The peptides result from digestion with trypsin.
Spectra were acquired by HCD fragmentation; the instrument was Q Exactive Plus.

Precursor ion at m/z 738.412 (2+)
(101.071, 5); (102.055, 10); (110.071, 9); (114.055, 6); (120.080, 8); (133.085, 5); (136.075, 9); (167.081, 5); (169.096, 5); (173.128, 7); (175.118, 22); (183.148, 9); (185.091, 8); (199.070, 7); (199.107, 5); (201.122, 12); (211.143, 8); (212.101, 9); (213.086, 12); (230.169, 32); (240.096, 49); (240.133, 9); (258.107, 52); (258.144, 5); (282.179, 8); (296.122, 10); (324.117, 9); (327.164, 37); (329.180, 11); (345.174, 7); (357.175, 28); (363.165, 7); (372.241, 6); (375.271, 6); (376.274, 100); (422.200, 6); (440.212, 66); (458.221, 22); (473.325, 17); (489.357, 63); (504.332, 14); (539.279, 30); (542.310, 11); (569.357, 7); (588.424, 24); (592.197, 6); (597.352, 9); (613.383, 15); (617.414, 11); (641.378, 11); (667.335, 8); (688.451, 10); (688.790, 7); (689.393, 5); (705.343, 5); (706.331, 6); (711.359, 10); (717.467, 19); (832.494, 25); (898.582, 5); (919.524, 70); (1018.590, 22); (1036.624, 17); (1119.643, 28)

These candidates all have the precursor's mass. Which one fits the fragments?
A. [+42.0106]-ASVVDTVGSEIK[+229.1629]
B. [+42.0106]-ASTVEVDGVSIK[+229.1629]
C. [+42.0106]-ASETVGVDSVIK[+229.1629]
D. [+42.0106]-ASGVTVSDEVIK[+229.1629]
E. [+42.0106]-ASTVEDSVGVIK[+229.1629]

Candidate D. Compare the matched b and y ions: 3 for A, 3 for B, 4 for C, 12 for D and 4 for E.

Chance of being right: 99%
Annotation:
y1+	376.274
y2+	489.357
y3+	588.424
y4+	717.467
y5+	832.494
y6+	919.524
y7+	1018.590
y8+	1119.643
b1+	114.055
b3+	258.107
b4+	357.175
b5+	458.221
b3-H2O+	240.096
b5-H2O+	440.212
b6-H2O+	539.279
a4+	329.180
internal VT-CO	173.128
internal VT	201.122
internal GVT-H2O	240.133
internal GVT	258.144
internal SGVT	345.174
immonium E	102.055
whole tag	230.169